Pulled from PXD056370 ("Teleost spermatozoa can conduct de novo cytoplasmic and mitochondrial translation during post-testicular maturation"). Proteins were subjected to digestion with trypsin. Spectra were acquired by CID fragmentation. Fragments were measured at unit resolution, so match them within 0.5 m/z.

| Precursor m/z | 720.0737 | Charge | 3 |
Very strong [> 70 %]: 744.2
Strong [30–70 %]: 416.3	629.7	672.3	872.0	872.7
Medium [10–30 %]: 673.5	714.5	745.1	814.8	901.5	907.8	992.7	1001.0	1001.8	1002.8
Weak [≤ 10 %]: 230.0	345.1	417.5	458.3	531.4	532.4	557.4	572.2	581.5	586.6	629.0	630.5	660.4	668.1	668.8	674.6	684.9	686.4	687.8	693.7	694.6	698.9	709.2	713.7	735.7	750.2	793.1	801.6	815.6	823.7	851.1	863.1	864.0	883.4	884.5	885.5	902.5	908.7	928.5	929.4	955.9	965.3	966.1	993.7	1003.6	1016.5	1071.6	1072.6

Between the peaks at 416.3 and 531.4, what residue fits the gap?
With a residue mass of 115.0, aspartate (D) matches the gap of 115.1.

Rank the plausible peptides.
- (tmt)-DLVDLK(tmt)DQLEDIQR, almost certain

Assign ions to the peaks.
416.3,y3
531.4,y4
660.4,y5
901.5,y7
1016.5,y8
744.2,y10^2+
801.6,y11^2+
851.1,y12^2+
907.8,y13^2+
345.1,b1
458.3,b2
557.4,b3
672.3,b4
629.7,b7^2+
693.7,b8^2+
750.2,b9^2+
814.8,b10^2+
872.0,b11^2+
928.5,b12^2+
992.7,b13^2+
884.5,y7-NH3
863.1,b11-H2O^2+
714.5,p-H2O^3+
417.5,y3 iso1
532.4,y4 iso1
673.5,b4 iso1
885.5,y7-NH3 iso1
902.5,y7 iso1

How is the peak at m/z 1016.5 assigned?
The annotation at m/z 1016.5 is y8, which stands for the last 8 residues (DQLEDIQR), charge 1+.

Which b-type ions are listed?
b1, b2, b3, b4, b7, b8, b9, b10, b11, b12 and b13.